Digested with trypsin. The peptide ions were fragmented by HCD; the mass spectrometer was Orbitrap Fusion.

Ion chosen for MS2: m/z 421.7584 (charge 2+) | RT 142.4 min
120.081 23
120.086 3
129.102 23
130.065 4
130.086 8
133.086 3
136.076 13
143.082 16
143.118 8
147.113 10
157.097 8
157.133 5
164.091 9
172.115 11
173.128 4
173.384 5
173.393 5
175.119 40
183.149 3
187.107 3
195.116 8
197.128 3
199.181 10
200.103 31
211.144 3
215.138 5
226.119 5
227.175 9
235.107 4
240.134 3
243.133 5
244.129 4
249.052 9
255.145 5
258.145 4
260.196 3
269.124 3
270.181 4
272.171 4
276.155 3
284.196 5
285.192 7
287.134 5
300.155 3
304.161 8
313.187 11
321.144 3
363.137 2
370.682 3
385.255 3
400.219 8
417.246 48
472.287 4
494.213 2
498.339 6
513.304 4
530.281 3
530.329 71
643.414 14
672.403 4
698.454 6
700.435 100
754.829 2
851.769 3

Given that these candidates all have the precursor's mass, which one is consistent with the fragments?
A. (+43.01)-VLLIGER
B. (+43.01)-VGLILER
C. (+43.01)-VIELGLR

(+43.01)-VGLILER, listed as B.

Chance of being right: 0.85
Explained peaks: [(143.082, "b1"), (175.119, "y1"), (199.181, "internal LI-CO"), (200.103, "b2"), (215.138, "internal LE-CO"), (227.175, "internal LI"), (243.133, "internal LE"), (284.196, "internal GLI"), (285.192, "a3"), (287.134, "y2-NH3"), (304.161, "y2"), (313.187, "b3"), (400.219, "y3-NH3"), (417.246, "y3"), (513.304, "y4-NH3"), (530.329, "y4"), (643.414, "y5"), (700.435, "y6")]